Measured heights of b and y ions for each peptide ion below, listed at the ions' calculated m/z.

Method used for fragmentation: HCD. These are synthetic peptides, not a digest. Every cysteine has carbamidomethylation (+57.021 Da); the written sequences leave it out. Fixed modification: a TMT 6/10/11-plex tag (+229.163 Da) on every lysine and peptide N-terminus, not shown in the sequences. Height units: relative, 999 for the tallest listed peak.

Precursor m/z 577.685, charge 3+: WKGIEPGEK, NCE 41
330.200	30	y4 2+
376.276	330	y1
387.257	90	b2 2+
415.768	300	b3 2+
416.250	220	b1
472.310	190	b4 2+
505.318	60	y2
536.831	310	b5 2+
562.340	240	y3
585.358	40	b6 2+
613.869	30	b7 2+
658.403	170	y8 2+
659.393	999	y4
678.390	40	b8 2+
773.507	70	b2
830.529	110	b3
901.519	40	y6
943.613	90	b4
958.541	140	y7
1072.656	110	b5
1226.730	10	b7
1355.772	10	b8

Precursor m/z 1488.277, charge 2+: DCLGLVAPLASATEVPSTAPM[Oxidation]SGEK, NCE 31
345.197	104	b1
376.276	104	y1
505.228	52	b2
505.318	26	y2
562.340	52	y3
618.312	91	b3
649.372	78	y4
675.333	117	b4
788.417	428	b5
887.486	765	b6
893.460	376	y6
958.523	999	b7
964.497	130	y7
1065.545	52	y8
1168.660	156	b9
1239.697	143	b10
1249.630	779	y10
1326.729	117	b11
1348.698	78	y11
1397.766	65	b12
1477.741	39	y12
1498.814	52	b13
1578.788	52	y13
1627.856	195	b14
1649.825	52	y14
1726.925	324	b15
1736.857	65	y15

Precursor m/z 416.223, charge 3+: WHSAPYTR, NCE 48
175.119	999	y1
268.645	40	y4 2+
276.167	330	y2
277.158	350	b2 2+
320.674	180	b3 2+
356.192	30	b4 2+
416.250	749	b1
439.230	480	y3
536.283	500	y4
553.308	210	b2
607.320	70	y5
640.340	30	b3
694.352	40	y6

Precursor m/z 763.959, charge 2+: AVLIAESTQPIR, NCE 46
175.119	460	y1
288.203	20	y2
301.207	999	b1
351.201	10	y6 2+
385.256	210	y3
400.276	779	b2
513.360	799	b3
614.362	40	y5
626.444	430	b4
697.481	250	b5
701.394	140	y6
826.524	120	b6
830.437	30	y7
901.474	80	y8
913.556	50	b7
1014.558	60	y9
1127.642	40	y10
1226.710	20	y11

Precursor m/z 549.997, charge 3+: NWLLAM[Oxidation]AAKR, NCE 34
175.119	901	y1
266.692	73	y2 2+
302.211	195	y3 2+
337.729	560	y4 2+
344.213	585	b1
446.765	73	y6 2+
503.307	219	y7 2+
530.292	682	b2
559.849	219	y8 2+
643.377	999	b3
652.889	292	y9 2+
737.436	317	b9 2+
756.461	634	b4
827.498	414	b5
892.524	97	y6

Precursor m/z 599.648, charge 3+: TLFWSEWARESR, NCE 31
175.119	133	y1
262.151	866	y2
402.709	533	y6 2+
444.302	133	b2
591.370	400	b3
677.320	67	y10 2+
703.875	133	b9 2+
733.862	133	y11 2+
768.396	999	b10 2+
777.450	133	b4
811.912	200	b11 2+
864.482	67	b5
993.524	333	b6

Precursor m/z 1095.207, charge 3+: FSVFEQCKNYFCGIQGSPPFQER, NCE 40
175.119	500	y1
304.162	80	y2
377.239	509	b1
432.220	80	y3
464.271	649	b2
563.339	480	b3
676.341	230	y5
710.407	360	b4
742.902	120	b8 2+
773.394	999	y6
799.924	280	b9 2+
839.450	370	b5
860.426	200	y7
881.455	210	b10 2+
917.448	420	y8
954.990	140	b11 2+
967.509	140	b6
1035.005	120	b12 2+
1045.506	320	y9
1063.516	250	b13 2+
1127.539	80	b7
1158.590	100	y10
1215.612	310	y11
1375.642	260	y12
1522.711	140	y13

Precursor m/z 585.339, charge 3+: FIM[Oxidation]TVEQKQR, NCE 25
175.119	333	y1
330.721	55	y3 2+
377.239	180	b1
394.751	999	y4 2+
459.272	83	y5 2+
490.323	83	b2
508.806	166	y6 2+
559.330	97	y7 2+
632.848	69	y8 2+
637.358	111	b3
689.390	180	y9 2+
726.420	208	b8 2+
738.406	125	b4
790.450	555	b9 2+
837.474	83	b5
917.537	97	y5
966.517	278	b6

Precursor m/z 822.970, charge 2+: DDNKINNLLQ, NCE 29
147.076	70	y1
260.160	40	y2
345.197	140	b1
460.224	150	b2
522.808	60	b5 2+
574.267	10	b3
579.830	80	b6 2+
636.851	490	b7 2+
693.393	909	b8 2+
749.935	999	b9 2+
931.525	20	b4
1044.609	20	b5
1158.652	20	b6
1185.715	50	y8
1272.695	20	b7
1300.742	30	y9
1385.779	20	b8
1498.863	10	b9

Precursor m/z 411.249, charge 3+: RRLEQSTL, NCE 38
132.102	569	y1
233.150	140	y2
271.690	150	b2 2+
328.232	60	b3 2+
386.271	40	b1
392.753	999	b4 2+
456.782	569	b5 2+
500.298	290	b6 2+
550.822	30	b7 2+